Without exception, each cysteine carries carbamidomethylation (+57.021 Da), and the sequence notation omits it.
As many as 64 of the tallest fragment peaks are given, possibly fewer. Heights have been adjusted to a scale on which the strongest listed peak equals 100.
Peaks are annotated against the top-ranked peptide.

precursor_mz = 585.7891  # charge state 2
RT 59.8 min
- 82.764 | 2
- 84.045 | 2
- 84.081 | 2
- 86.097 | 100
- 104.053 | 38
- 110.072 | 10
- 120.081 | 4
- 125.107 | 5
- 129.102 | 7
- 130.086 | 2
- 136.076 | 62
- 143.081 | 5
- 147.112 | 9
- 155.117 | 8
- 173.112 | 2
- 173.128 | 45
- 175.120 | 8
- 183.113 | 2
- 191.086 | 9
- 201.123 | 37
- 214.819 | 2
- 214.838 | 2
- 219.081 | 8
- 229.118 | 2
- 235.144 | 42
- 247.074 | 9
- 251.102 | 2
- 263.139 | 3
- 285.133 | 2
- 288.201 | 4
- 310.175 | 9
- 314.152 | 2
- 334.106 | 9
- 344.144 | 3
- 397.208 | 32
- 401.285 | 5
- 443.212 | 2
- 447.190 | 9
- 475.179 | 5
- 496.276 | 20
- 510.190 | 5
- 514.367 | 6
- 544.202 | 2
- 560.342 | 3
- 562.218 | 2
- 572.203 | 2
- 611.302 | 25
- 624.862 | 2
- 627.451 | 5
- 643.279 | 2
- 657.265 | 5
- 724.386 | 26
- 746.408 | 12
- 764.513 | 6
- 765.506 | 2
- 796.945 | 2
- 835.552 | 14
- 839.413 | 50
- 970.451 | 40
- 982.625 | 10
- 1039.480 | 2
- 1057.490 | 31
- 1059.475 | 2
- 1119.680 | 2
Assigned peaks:
- 86.097: imm L/I
- 136.076: imm Y
- 839.413: y7
- 173.128: a2
- 970.451: y8
- 104.053: imm M
- 201.123: b2
- 397.208: y3
- 1057.490: y9
- 724.386: y6
- 611.302: y5
- 496.276: y4
- 247.074: internal MD
- 310.175: y2
- 191.086: internal SM-CO
- 147.112: y1
- 447.190: b4
- 334.106: internal SMD
- 219.081: internal SM
- 129.102: y1-H2O
- 344.144: internal DID
- 314.152: b3-H2O
- 443.212: internal DIDV
- 130.086: y1-NH3
- 84.081: imm K-NH3
- 183.113: b2-H2O
- 229.118: internal DI
- 1039.480: y9-H2O
- 251.102: internal SY
Candidate: LSMDIDVSYK
Chance of being right: 99%
Modified residues: none; Monoisotopic mass: 1169.5638 Da; Precursor mass error: -0.2 ppm; Share of listed intensity explained: 75%; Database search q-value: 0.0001; Protein match: Complement C5 (C5, P01031); Species: Homo sapiens; Residues the ladder does not order: none

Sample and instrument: The sample was sourced from Homo sapiens. Digested with trypsin. Instrument: Q Exactive HF.